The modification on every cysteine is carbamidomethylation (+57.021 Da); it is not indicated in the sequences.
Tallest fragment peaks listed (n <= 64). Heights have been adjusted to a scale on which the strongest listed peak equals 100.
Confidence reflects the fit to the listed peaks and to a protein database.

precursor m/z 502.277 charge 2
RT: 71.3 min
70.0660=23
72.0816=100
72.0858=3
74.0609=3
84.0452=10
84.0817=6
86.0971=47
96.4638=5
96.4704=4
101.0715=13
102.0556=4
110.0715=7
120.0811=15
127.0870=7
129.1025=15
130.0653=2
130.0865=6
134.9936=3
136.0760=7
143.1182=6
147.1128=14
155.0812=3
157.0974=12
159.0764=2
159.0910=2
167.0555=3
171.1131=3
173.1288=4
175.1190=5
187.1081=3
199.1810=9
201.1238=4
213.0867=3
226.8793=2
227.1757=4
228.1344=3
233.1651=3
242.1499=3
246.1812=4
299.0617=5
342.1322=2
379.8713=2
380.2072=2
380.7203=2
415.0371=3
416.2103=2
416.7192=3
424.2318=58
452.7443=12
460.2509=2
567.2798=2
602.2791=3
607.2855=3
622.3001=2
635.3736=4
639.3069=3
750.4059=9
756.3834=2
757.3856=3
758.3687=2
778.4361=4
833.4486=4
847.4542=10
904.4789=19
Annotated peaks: 147.1128 [y1 +K], 246.1812 [y2 +V], 635.3736 [y5 +EFL], 750.4059 [y6 +D], 847.4542 [y7 +P], 424.2318 [y7^2], 904.4789 [y8 +G], 452.7443 [y8^2], 157.0974 [b2 +VG], 758.3687 [b7], 130.0865 [y1-17], 129.1025 [a2], 127.0870 [int GP-28], 155.0812 [int GP], 213.0867 [int PD], 342.1322 [int PDE], 602.2791 [int PDEFL], 70.0660 [Imm-P], 72.0816 [Imm-V], 84.0452 [Imm-E-18], 84.0817 [Imm-K-17], 86.0971 [Imm-L/I], 102.0556 [Imm-E], 120.0811 [Imm-F]
Best candidate: VGPDEFLVK (0.99)
Modified residues: none
Backbone bonds with an ion: 6 of 8
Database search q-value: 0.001

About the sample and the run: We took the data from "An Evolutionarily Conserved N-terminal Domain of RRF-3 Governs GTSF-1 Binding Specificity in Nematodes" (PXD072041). The study's record names Caenorhabditis briggsae and Pristionchus pacificus. The sample: material: whole animals (gravid adults); genotype: wild type; treatment: IgG control (rabbit IgG); time: adult; extract: immunoprecipitation. Digested with trypsin. Instrument and fragmentation method: Q Exactive Plus, HCD.